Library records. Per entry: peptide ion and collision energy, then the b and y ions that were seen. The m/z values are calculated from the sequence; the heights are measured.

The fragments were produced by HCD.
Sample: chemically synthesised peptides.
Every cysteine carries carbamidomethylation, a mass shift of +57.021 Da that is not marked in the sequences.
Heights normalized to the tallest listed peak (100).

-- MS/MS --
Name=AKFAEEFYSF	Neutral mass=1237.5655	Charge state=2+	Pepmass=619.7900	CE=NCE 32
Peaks
166.086|100.00 [y1];200.139|12.00 [b2];253.118|91.99 [y2];347.208|9.00 [b3];416.182|5.00 [y3];418.245|5.00 [b4];
547.287|9.00 [b5];563.250|2.00 [y4];676.330|18.01 [b6];823.398|30.00 [b7];986.462|14.00 [b8];1073.494|5.00 [b9]

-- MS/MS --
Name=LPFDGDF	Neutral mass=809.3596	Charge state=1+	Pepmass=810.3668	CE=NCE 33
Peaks
166.086|6.00 [y1];211.144|52.98 [b2];281.113|5.00 [y2];358.213|15.00 [b3];453.162|8.00 [y4];473.239|26.00 [b4];
600.230|7.00 [y5];645.288|32.01 [b6];697.283|100.00 [y6]

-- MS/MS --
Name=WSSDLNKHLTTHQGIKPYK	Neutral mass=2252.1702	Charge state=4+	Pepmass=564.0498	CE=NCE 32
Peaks
147.113|50.00 [y1];274.119|14.71 [b2];310.176|11.77 [y2];407.229|67.63 [y3];417.248|8.83 [y7++];474.237|8.83 [b12+++];
474.933|17.65 [y12+++];485.777|26.46 [y8++];517.632|5.88 [y13+++];535.324|20.59 [y4];536.301|11.77 [y9++];555.646|5.88 [y14+++];
586.825|26.46 [y10++];593.341|20.59 [y15+++];631.683|17.65 [y16+++];643.367|38.23 [y11++];660.694|58.84 [y17+++];689.704|100.00 [y18+++];
703.029|17.65 [b18+++];705.429|50.00 [y6];711.896|41.19 [y12++];775.944|11.77 [y13++];832.965|8.83 [y14++];833.488|32.35 [y7];
947.021|8.83 [y16++];970.547|5.88 [y8];1172.642|8.83 [y10]

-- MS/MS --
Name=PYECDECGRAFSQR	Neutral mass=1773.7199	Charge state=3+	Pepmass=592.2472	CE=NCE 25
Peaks
175.119|3.00 [y1];261.123|25.00 [b2];390.166|8.00 [b3];411.222|2.00 [y7++];491.238|4.00 [y8++];550.197|2.00 [b4];
555.759|17.00 [y9++];613.273|10.00 [y10++];665.224|4.00 [b5];693.288|35.01 [y11++];757.809|100.00 [y12++];800.811|1.00 [b13++];
839.341|68.02 [y13++]

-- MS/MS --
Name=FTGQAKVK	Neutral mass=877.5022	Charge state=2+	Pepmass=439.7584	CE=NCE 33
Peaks
147.113|33.01 [y1];246.181|11.00 [y2];249.123|21.00 [b2];315.700|4.00 [y6++];366.224|17.00 [y7++];374.276|16.00 [y3];
434.203|1.00 [b4];445.313|23.00 [y4];505.241|1.00 [b5];573.372|9.00 [y5];630.393|100.00 [y6];633.336|2.00 [b6];
731.441|62.01 [y7]